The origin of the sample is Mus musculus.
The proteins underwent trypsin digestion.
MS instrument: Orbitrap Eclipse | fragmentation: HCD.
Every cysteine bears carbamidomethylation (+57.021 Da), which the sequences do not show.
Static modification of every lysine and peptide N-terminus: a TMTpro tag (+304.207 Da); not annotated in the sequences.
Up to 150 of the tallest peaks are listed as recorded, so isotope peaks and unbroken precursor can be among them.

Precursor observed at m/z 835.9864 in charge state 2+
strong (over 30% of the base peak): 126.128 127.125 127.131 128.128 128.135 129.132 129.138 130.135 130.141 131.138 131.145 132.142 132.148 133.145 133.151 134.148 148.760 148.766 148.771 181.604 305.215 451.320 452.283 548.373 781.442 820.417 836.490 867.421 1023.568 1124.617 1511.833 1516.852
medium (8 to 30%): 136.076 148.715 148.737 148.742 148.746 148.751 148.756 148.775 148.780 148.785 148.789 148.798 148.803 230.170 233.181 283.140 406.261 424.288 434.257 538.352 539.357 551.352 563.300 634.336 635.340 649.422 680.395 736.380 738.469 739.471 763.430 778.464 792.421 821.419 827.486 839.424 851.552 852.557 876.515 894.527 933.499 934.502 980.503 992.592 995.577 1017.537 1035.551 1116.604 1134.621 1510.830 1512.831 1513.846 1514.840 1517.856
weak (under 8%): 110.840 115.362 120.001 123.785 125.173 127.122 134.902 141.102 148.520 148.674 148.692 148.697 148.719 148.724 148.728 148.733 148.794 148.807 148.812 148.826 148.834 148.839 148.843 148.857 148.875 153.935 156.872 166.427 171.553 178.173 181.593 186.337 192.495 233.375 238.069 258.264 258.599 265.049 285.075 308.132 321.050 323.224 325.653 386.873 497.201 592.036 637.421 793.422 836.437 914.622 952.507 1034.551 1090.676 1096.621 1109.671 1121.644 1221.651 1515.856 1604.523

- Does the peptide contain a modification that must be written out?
  No modifications to list.

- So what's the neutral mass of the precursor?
  By the relation M = (m/z − 1.00728) × 2, M is 1669.958 Da.

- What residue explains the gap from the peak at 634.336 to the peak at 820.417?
  The spacing of 186.081 matches tryptophan (W), whose residue mass is 186.079.

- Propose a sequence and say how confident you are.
  EEAWITVSK 99%

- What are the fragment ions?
  - 451.320: y1
- 538.352: y2
- 637.421: y3
- 738.469: y4
- 851.552: y5
- 434.257: b1
- 563.300: b2
- 634.336: b3
- 820.417: b4
- 933.499: b5
- 1034.551: b6
- 406.261: a1
- 792.421: a4
- 305.215: cleaved tag
- 126.128: reporter ion
- 127.122: reporter ion
- 127.125: reporter ion
- 127.131: reporter ion
- 128.128: reporter ion
- 128.135: reporter ion
- 129.132: reporter ion
- 129.138: reporter ion
- 130.135: reporter ion
- 130.141: reporter ion
- 131.138: reporter ion
- 131.145: reporter ion
- 132.142: reporter ion
- 132.148: reporter ion
- 133.145: reporter ion
- 133.151: reporter ion
- 134.148: reporter ion
- 539.357: y2 M+1
- 635.340: b3 M+1
- 739.471: y4 M+1
- 793.422: a4 M+1
- 821.419: b4 M+1

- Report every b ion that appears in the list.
  b1, b2, b3, b4, b5 and b6.

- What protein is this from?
  Cytochrome P450 20A1 (Cyp20a1, Q8BKE6), residues 452 to 460.